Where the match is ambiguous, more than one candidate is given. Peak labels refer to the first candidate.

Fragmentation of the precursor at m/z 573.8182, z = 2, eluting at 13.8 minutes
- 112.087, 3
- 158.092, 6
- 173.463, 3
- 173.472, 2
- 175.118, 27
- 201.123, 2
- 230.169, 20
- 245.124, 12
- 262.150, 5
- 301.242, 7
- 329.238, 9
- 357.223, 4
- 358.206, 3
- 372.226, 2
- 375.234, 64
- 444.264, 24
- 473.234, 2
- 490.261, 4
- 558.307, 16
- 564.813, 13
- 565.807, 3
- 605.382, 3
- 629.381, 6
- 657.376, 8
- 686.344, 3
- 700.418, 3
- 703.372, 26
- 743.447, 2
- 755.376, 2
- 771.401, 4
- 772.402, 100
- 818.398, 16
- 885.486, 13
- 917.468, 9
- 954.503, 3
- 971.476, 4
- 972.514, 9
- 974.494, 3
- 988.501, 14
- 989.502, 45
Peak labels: {"y1": 175.118, "y2": 262.150, "y3": 375.234, "y4": 490.261, "y6": 703.372, "y7": 818.398, "b1": 329.238, "b2": 444.264, "b3": 558.307, "b4": 657.376, "b5": 772.402, "b6": 885.486, "b7": 972.514, "y1-NH3": 158.092, "y2-NH3": 245.124, "y3-H2O": 357.223, "y3-NH3": 358.206, "y4-NH3": 473.234, "y6-NH3": 686.344, "b5-NH3": 755.376, "b7-H2O": 954.503, "a1": 301.242, "a4": 629.381, "p-H2O++": 564.813, "int. IS": 201.123, "imm. R-NH3": 112.087, "tag ion": 230.169}
Leading candidate: (tmt)-VDNVDISR (very strong, 99%)
Elemental formula: C45[13C]4H84N13[15N]O17; Source protein: Putative transcription elongation factor (CTHT_0060860, G0SF55); Position in protein: 132-139; Order taken from the database: none

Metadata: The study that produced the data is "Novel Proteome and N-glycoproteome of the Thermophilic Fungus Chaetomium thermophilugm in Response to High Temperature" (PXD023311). In terms of species, the sample is from Thermochaetoides thermophila. The protease used was trypsin. The instrument was Q Exactive Plus, and the fragmentation method was HCD.